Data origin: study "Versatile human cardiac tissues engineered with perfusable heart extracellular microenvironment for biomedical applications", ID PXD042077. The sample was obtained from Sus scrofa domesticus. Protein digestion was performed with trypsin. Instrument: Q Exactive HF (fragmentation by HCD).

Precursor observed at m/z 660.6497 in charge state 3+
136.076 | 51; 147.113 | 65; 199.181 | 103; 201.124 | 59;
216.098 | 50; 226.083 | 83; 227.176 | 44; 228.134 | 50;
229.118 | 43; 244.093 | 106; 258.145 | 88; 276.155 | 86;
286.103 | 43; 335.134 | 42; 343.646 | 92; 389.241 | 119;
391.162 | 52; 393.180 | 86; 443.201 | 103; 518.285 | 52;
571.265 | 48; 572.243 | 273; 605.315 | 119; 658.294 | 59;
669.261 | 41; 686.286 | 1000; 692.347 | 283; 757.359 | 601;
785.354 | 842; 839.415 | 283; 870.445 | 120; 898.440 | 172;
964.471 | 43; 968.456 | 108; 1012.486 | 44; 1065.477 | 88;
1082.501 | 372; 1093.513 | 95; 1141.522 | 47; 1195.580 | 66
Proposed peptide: [Carbamidomethyl]-RDNENVINEFSSELEK - more likely than not
Precursor neutral mass: 1978.927 Da
Fragment matches:
136.076 | 51 unknown; 147.113 | 65 y1+; 199.181 | 103 unknown; 201.124 | 59 unknown;
216.098 | 50 internal NE-CO; 226.083 | 83 internal NE-H2O; 227.176 | 44 unknown; 228.134 | 50 internal IN;
229.118 | 43 unknown; 244.093 | 106 internal NE; 258.145 | 88 y2-H2O+; 276.155 | 86 y2+;
286.103 | 43 unknown; 335.134 | 42 b5-NH3++; 343.646 | 92 b5++; 389.241 | 119 y3+;
391.162 | 52 internal NEF; 393.180 | 86 b6++; 443.201 | 103 b3+; 518.285 | 52 y4+;
571.265 | 48 b9++; 572.243 | 273 b4+; 605.315 | 119 y5+; 658.294 | 59 a5+;
669.261 | 41 b5-NH3+; 686.286 | 1000 b5+; 692.347 | 283 y6+; 757.359 | 601 a6+;
785.354 | 842 b6+; 839.415 | 283 y7+; 870.445 | 120 a7+; 898.440 | 172 b7+;
964.471 | 43 unknown; 968.456 | 108 y8+; 1012.486 | 44 b8+; 1065.477 | 88 y9-NH3+;
1082.501 | 372 y9+; 1093.513 | 95 unknown; 1141.522 | 47 b9+; 1195.580 | 66 y10+